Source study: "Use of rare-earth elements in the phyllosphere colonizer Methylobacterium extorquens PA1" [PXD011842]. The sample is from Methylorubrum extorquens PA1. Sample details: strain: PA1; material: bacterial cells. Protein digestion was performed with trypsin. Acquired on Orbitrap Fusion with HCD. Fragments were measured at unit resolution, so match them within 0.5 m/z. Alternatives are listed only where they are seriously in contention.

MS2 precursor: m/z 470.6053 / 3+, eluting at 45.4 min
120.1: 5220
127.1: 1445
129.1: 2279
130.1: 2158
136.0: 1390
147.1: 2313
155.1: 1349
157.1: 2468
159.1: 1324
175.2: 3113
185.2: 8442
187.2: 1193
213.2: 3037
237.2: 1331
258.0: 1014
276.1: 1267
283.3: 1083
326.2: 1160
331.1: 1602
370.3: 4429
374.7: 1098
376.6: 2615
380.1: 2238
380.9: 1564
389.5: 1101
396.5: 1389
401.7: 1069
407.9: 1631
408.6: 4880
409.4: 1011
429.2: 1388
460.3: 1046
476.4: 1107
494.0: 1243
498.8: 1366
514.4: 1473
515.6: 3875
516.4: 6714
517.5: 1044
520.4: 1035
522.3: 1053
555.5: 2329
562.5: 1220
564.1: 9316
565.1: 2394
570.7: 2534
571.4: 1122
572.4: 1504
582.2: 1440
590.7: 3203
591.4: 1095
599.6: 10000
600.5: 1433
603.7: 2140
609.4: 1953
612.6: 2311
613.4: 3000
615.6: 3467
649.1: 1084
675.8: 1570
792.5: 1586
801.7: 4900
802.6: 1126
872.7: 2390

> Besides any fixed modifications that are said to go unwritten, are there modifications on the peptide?
None.

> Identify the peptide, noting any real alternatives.
  IVGPGNAWVAAAKR 99%

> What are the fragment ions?
599.6 is y(12)^2+; 185.2 is a(2); 516.4 is y(5); 801.7 is y(7); 615.6 is y(6); 175.2 is y(1); 213.2 is b(2); 872.7 is y(8); 609.4 is b(7); 159.1 is imm. W; 494.0 is y(9)^2+; 802.6 is y(7) 13C; 649.1 is y(13)^2+; 401.7 is y(7)^2+; 522.3 is y(10)^2+; 517.5 is y(5) 13C; 520.4 is b(6)-H2O

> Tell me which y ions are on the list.
y1, y5, y6, y7, y8, y9, y10, y12 and y13.

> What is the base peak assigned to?
At m/z 599.6 the ion is y(12)^2+, which denotes the last 12 residues (GPGNAWVAAAKR), charge 2+.

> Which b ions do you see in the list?
b2 and b7.

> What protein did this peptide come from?
Histidinol dehydrogenase (hisD, A0AAX3WNW1), residues 210 to 223.